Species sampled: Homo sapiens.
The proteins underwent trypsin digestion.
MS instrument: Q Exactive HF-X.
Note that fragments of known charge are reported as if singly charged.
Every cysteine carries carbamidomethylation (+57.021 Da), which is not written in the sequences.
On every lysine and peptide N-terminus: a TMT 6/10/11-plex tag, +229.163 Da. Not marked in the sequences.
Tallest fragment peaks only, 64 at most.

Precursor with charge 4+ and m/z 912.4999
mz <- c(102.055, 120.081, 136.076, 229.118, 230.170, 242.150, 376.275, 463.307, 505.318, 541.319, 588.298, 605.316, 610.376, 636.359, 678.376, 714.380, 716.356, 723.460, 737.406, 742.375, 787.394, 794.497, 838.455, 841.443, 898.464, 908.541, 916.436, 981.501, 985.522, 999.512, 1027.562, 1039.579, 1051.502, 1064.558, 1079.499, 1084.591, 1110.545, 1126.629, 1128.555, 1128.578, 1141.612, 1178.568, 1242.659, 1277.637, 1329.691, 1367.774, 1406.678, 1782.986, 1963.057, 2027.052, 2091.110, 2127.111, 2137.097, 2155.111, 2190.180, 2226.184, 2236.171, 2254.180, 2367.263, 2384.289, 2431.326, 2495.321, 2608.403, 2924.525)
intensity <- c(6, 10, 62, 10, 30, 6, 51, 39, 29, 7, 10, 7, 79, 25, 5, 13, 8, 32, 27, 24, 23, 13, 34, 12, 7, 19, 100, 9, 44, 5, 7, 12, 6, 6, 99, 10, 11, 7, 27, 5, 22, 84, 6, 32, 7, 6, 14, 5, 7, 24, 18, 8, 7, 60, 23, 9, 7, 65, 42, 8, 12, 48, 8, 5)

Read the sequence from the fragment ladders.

A precursor at m/z 912.4999 with charge 4+ means a neutral mass of 3645.970 Da.

Start at 19.018 (water plus a proton) and follow the y series from the C-terminus:
y1 376.275: +357.257 = K(+229.16)
y2 463.307: +87.032 = S
y3 610.376: +147.069 = F
y4 723.460: +113.084 = L/I
y5 794.497: +71.037 = A
y6 908.541: +114.044 = N
y7 1039.579: +131.038 = M
Subtracting the last y ion from MH+: 2607.40 = a gap of unknown composition

b ions, from the N-terminus, starting at a proton (1.007):
b(n) 605.316: +604.309 = a gap of unknown composition
b(n) 742.375: +137.059 = H
b(n) 841.443: +99.068 = V
b(n) 898.464: +57.021 = G
b(n) 999.512: +101.048 = T
b(n) 1128.555: +129.043 = E
b(n) 1782.986: +654.431 = a gap of unknown composition
b(n) 2027.052: +244.066 = a gap that could be D + E
b(n) 2155.111: +128.059 = Q
b(n) 2254.180: +99.069 = V
b(n) 2367.263: +113.083 = L/I
b(n) 2495.321: +128.058 = Q
b(n) 2608.403: +113.082 = L/I
b(n) 2924.525: +316.122 = a gap that could be C(+57.02) + R

These steps get as far as <604.309>HVGTE<654.431><244.066>QVLQLMNALFSK, leaving the gaps open. Read L as L or I.

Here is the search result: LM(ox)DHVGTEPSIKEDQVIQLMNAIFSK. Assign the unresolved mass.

Gap 604.309 -> (tmt)-LM(ox)D (604.309)
Gap 654.431 -> PSIK(tmt) (654.427)
Gap 244.066 -> ED (244.070)
Its calculated mass is 3645.972 Da, and the precursor gives 3645.970.

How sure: 99%
Peak labels: E immonium 102.055, F immonium 120.081, cleaved tag 230.170, int. IQ 242.150, y1 376.275, y2 463.307, b3-CH4SO 541.319, b3 605.316, y3 610.376, b4-CH4SO 678.376, a4 714.380, y4 723.460, b4 742.375, y5 794.497, b5 841.443, b6 898.464, y6 908.541, b7-H2O 981.501, b7 999.512, y7 1039.579, b8-CH4SO 1064.558, b8-H2O 1110.545, b8 1128.555, b12 1782.986, b14-CH4SO 1963.057, b14 2027.052, b15-CH4SO 2091.110, a15 2127.111, b15-H2O 2137.097, b15 2155.111, b16-CH4SO 2190.180, a16 2226.184, b16-H2O 2236.171, b16 2254.180, b17 2367.263, b18-CH4SO 2431.326, b18 2495.321, b19 2608.403, b22 2924.525